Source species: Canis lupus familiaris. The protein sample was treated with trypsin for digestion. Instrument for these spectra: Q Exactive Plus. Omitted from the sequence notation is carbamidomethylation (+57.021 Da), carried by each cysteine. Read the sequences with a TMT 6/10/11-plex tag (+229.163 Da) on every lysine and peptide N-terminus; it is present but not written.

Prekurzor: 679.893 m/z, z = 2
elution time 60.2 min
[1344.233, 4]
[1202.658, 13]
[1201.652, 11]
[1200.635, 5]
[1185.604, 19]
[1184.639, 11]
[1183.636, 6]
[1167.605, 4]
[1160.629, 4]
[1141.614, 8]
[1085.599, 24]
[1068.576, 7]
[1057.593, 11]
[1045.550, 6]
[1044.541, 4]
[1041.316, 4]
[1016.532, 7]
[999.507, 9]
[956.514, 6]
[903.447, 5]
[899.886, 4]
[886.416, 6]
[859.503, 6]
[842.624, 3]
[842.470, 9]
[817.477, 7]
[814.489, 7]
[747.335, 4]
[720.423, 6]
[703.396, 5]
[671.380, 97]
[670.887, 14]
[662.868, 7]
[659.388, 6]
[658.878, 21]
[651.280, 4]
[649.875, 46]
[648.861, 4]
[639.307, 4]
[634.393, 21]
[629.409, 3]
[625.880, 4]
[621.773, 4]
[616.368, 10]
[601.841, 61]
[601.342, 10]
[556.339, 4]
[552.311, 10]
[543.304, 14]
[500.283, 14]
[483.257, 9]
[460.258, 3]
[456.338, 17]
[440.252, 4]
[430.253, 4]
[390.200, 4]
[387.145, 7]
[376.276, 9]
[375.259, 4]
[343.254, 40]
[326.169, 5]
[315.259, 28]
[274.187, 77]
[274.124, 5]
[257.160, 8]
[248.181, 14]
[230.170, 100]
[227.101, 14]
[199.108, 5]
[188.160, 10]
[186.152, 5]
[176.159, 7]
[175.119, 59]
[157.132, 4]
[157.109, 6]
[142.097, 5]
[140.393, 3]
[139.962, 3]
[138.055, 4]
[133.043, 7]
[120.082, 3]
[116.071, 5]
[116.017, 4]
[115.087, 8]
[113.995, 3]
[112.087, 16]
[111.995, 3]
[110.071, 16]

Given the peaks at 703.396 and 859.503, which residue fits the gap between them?
Peak-to-peak difference 156.107; matches arginine (R), residue mass 156.101.

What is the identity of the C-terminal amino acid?
Arginine (R).

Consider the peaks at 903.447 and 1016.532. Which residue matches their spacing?
The peaks are 113.085 apart, matching leucine or isoleucine (L/I) with residue mass 113.084.

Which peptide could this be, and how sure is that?
IICSRPEVR (secure, 99%)

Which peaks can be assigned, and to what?
* 112.09 = Imm-R-NH3
* 133.04 = Imm-C(cam)
* 157.11 = y1-H2O
* 175.12 = y1
* 199.11 = internal PE-CO
* 227.10 = internal PE
* 230.17 = intact tag
* 257.16 = y2-NH3
* 274.12 = internal IC
* 274.19 = y2
* 315.26 = a1
* 326.17 = internal PEV
* 343.25 = b1
* 430.25 = b5(2+)
* 456.34 = b2
* 483.26 = y4-NH3
* 500.28 = y4
* 543.30 = b7(2+)
* 616.37 = b3
* 670.89 = precursor-H2O(2+)
* 671.38 = precursor-NH3(2+)
* 703.40 = b4
* 842.47 = b5-NH3
* 859.50 = b5
* 886.42 = y7-NH3
* 903.45 = y7
* 999.51 = y8-NH3
* 1016.53 = y8
* 1068.58 = b7-NH3
* 1085.60 = b7

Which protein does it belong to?
Complement component 4 binding protein alpha (LOC100855476, A0A8C0YYV5), residues 244 to 252.

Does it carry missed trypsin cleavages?
None were missed.

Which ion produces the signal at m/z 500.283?
m/z 500.283 is identified as y4, representing the last 4 residues (PEVR), charge 1+.